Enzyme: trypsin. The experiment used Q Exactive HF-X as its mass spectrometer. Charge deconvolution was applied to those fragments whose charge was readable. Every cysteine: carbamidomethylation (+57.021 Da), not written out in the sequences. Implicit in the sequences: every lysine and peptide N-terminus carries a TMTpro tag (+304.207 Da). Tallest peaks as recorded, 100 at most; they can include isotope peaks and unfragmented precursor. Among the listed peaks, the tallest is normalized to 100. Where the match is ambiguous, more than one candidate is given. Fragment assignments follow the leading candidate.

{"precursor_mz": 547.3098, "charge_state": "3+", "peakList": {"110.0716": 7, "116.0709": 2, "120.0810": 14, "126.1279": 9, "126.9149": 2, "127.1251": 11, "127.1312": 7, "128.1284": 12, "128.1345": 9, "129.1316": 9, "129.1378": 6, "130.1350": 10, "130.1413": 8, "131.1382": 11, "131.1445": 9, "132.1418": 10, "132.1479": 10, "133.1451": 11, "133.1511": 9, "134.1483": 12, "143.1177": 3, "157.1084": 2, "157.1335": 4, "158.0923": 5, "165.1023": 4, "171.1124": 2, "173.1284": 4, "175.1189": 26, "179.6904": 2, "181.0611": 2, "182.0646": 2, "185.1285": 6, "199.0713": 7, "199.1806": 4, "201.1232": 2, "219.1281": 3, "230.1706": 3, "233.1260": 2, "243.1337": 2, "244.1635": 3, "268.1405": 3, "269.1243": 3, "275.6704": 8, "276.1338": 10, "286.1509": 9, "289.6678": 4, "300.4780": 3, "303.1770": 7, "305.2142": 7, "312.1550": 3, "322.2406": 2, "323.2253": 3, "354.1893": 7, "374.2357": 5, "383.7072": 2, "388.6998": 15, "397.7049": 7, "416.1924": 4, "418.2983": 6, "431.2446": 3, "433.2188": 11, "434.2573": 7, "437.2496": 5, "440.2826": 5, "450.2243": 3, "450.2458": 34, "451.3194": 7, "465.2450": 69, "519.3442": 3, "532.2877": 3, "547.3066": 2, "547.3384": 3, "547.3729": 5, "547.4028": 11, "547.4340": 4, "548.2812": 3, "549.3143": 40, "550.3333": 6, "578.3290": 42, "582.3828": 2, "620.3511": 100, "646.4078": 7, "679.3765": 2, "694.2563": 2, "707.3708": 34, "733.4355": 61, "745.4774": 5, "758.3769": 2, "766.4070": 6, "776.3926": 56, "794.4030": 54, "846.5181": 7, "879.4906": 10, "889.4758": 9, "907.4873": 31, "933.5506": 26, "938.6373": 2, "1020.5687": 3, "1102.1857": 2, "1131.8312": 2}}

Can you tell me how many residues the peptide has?
A total of 11 residues.

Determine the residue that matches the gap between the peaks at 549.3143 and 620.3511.
For a gap of 71.0368, the match is alanine (A), with residue mass 71.0371.

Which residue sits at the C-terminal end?
Arginine (R)

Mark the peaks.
[(175.1189, "y1"), (303.1770, "y2"), (450.2458, "y3"), (549.3143, "y4"), (620.3511, "y5"), (733.4355, "y6"), (846.5181, "y7"), (933.5506, "y8"), (465.2450, "b1"), (578.3290, "b2"), (707.3708, "b3"), (794.4030, "b4"), (907.4873, "b5"), (1020.5687, "b6"), (157.1084, "y1-18"), (158.0923, "y1-17"), (286.1509, "y2-17"), (433.2188, "y3-17"), (532.2877, "y4-17"), (776.3926, "b4-18"), (889.4758, "b5-18"), (437.2496, "a1"), (550.3333, "a2"), (679.3765, "a3"), (766.4070, "a4"), (879.4906, "a5"), (547.3066, "precursor^3+"), (143.1177, "internal AV-28"), (157.1335, "internal LA-28"), (171.1124, "internal AV"), (173.1284, "internal SL-28"), (185.1285, "internal LA"), (201.1232, "internal SL"), (243.1337, "internal IE"), (276.1338, "internal FQ"), (120.0810, "imm(F)"), (305.2142, "cleaved tag"), (126.1279, "reporter ion"), (127.1251, "reporter ion"), (127.1312, "reporter ion"), (128.1284, "reporter ion"), (128.1345, "reporter ion"), (129.1316, "reporter ion"), (129.1378, "reporter ion"), (130.1350, "reporter ion"), (130.1413, "reporter ion"), (131.1382, "reporter ion"), (131.1445, "reporter ion"), (132.1418, "reporter ion"), (132.1479, "reporter ion"), (133.1451, "reporter ion"), (133.1511, "reporter ion"), (134.1483, "reporter ion")]

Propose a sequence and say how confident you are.
CIESLLAVFQR [firm]

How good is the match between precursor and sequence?
The m/z should be 547.3102 in theory, so the error is -0.8 ppm.